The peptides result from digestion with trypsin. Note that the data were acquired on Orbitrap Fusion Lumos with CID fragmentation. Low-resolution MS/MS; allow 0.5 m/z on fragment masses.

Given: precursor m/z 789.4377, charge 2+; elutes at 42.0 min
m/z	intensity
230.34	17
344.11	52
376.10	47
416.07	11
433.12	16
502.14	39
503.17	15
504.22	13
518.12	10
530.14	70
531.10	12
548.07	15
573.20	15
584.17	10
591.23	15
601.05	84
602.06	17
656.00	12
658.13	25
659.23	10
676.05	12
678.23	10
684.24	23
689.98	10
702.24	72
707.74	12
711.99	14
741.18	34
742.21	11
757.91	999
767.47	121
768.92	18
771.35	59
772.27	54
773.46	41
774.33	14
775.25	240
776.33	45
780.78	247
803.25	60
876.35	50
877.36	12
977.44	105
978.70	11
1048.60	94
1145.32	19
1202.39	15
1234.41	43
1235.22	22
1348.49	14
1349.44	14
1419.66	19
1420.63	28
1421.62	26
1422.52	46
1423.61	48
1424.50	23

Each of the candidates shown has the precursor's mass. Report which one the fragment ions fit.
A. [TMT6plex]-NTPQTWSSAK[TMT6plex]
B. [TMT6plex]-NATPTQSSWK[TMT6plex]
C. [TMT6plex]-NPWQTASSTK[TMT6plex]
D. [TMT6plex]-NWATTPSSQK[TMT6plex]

D fits best. Matched ions (b and y): 5 for A, 5 for B, 4 for C and 15 for D.

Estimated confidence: near certain, 99%
What each peak is:
* 376.10 = y1
* 591.23 = y3
* 678.23 = y4
* 775.25 = y5
* 876.35 = y6
* 977.44 = y7
* 1048.60 = y8
* 1234.41 = y9
* 344.11 = b1
* 530.14 = b2
* 601.05 = b3
* 702.24 = b4
* 803.25 = b5
* 684.24 = b4-18
* 502.14 = a2
* 531.10 = b2 iso1
* 602.06 = b3 iso1
* 776.33 = y5 iso1
* 877.36 = y6 iso1
* 1235.22 = y9 iso1